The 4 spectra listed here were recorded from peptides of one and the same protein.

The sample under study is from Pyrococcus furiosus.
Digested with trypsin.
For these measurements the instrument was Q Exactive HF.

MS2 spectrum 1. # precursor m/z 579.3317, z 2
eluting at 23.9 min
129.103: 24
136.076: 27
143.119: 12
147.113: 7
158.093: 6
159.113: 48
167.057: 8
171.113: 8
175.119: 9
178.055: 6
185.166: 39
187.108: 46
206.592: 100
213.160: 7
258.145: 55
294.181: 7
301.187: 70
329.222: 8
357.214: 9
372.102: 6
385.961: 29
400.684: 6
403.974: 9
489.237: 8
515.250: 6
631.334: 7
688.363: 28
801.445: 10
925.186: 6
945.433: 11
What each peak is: y1-H2O (129.103), int. VA-CO (143.119), y1 (147.113), a2 (159.113), int. VA (171.113), int. VI-CO (185.166), b2 (187.108), int. VI (213.160), b3 (258.145), y3 (301.187), b4 (357.214), y7 (631.334), y8 (688.363), y9 (801.445)
Plausible peptides:
1. SVAVIGASATPGK [near certain, 99%]

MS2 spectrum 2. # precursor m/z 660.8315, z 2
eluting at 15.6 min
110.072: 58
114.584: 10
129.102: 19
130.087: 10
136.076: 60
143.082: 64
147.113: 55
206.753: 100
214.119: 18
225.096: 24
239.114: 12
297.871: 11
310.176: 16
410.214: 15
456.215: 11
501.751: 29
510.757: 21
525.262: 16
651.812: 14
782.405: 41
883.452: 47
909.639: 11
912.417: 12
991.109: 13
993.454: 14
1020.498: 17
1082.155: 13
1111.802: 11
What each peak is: Imm-H (110.072), y1-H2O (129.102), y1-NH3 (130.087), Imm-Y (136.076), b2 (143.082), y1 (147.113), b3 (214.119), int. SH (225.096), int. HT (239.114), y2 (310.176), y10-H2O 2+ (501.751), y10 2+ (510.757), y5 (525.262), y8 (782.405), y9 (883.452), y10 (1020.498)
Plausible peptides:
1. AAASHTGSLAGSYK [near certain, 99%]

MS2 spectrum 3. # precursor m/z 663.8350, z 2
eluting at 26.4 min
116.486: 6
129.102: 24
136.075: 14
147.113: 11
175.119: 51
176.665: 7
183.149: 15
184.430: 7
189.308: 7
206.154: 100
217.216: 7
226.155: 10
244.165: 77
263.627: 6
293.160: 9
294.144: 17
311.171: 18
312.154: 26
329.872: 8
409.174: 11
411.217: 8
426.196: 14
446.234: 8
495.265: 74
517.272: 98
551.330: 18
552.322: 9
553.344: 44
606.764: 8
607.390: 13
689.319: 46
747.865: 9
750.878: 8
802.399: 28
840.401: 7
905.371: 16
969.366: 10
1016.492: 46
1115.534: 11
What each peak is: y1 (175.119), b3-H2O (293.160), b3-NH3 (294.144), b3 (311.171), int. PVD (312.154), b4-NH3 (409.174), b4 (426.196), y4 (446.234), y5 (517.272), y7 (689.319), y8 (802.399), y10 (1016.492)
Plausible peptides:
1. NPVDVIGDAPSSR [near certain, 99%]

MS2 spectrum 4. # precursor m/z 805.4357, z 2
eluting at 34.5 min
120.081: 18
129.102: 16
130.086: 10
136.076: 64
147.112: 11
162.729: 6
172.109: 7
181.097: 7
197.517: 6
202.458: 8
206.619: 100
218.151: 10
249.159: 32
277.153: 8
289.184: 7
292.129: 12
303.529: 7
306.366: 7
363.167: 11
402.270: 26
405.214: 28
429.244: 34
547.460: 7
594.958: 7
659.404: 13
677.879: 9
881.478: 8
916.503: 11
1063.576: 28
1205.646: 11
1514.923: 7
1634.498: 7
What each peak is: Imm-F (120.081), y1-H2O (129.102), y1-NH3 (130.086), Imm-Y (136.076), y1 (147.112), y2 (218.151), a2 (249.159), b2 (277.153), y3 (289.184), int. YQ (292.129), int. YQA (363.167), y4 (402.270), b3 (405.214), y7 (659.404), y9 (916.503), y10 (1063.576), y12 (1205.646)
Plausible peptides:
1. IYQAAFEQTGVLAAK [near certain, 99%]

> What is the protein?
acetate--CoA ligase (ADP-forming) (PFDSM3638_01105, A0A5C0XNE9).

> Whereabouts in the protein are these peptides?
SVAVIGASATPGK (13-25), AAASHTGSLAGSYK (256-269), IYQAAFEQTGVLAAK (270-284), NPVDVIGDAPSSR (359-371).

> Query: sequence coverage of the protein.
55 out of 465 residues (12%).